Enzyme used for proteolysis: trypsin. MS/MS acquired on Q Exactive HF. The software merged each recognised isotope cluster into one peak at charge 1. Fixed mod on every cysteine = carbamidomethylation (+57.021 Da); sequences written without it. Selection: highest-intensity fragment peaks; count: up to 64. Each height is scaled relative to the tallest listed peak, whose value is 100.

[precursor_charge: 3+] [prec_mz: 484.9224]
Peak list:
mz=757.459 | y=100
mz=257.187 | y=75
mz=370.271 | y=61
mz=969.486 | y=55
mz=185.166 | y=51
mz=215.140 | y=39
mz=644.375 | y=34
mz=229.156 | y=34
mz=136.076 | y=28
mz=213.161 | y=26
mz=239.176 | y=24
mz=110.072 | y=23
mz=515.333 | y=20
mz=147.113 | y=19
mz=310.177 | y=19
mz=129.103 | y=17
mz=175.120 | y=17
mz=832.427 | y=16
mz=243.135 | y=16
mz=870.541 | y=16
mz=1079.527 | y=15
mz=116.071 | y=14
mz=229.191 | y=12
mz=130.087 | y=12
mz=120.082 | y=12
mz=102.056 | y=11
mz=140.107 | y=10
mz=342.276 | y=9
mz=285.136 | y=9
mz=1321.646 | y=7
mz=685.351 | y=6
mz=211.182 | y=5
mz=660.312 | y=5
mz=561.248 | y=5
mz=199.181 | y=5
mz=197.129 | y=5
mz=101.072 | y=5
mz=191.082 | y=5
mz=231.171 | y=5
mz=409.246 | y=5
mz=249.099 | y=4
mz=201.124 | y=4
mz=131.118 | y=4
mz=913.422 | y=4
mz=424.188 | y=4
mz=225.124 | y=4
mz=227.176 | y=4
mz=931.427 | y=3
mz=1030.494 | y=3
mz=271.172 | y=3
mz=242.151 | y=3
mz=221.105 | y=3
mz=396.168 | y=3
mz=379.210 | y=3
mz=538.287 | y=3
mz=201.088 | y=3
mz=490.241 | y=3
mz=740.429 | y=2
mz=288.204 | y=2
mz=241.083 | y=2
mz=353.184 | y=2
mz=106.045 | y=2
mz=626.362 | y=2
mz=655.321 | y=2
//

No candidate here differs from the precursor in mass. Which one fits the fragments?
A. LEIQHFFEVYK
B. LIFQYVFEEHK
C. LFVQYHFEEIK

A, which is LEIQHFFEVYK. Matched b and y fragment ions: 8 for A, 3 for B and 1 for C.

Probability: 99%
Assignments:
969.486 → y7
215.140 → a2
136.076 → Imm-Y
110.072 → Imm-H
147.113 → y1
310.177 → y2
129.103 → y1-H2O
832.427 → y6
243.135 → b2
1079.527 → y8-H2O
130.087 → y1-NH3
120.082 → Imm-F
102.056 → Imm-E
685.351 → y5
561.248 → HFFE internal
101.072 → Imm-Q
409.246 → y3
424.188 → FFE internal
225.124 → b2-H2O
379.210 → IQH internal
538.287 → y4